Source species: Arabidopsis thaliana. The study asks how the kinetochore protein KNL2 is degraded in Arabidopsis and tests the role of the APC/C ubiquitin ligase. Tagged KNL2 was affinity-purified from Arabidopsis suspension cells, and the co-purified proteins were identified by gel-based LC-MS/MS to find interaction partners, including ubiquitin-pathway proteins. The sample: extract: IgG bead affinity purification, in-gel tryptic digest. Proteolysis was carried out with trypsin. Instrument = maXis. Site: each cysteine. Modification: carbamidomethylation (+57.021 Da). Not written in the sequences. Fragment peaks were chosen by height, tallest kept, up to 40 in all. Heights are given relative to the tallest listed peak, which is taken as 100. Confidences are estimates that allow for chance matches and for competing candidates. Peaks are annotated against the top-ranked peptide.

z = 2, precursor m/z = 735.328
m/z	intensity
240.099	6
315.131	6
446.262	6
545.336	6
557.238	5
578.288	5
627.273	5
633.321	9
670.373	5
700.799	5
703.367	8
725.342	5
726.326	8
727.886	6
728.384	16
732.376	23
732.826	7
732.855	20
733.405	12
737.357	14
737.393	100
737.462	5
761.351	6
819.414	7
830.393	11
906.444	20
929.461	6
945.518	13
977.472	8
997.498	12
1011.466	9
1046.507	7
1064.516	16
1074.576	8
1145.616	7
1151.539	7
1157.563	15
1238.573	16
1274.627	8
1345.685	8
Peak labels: y5 (633.321) | precursor-H2O 2+ (726.326) | y6 (732.376) | y7 (819.414) | y8 (906.444) | y9 (977.472) | y10-H2O (1046.507) | y10 (1064.516) | y11 (1151.539) | y12 (1238.573)
Rank 1: CASSSASSVNGWTR
Est. probability: 99%
Chemical formula: C58H92N20O23S | Calculated mass: 1468.6365 Da | Backbone bonds with an ion: 8 of 13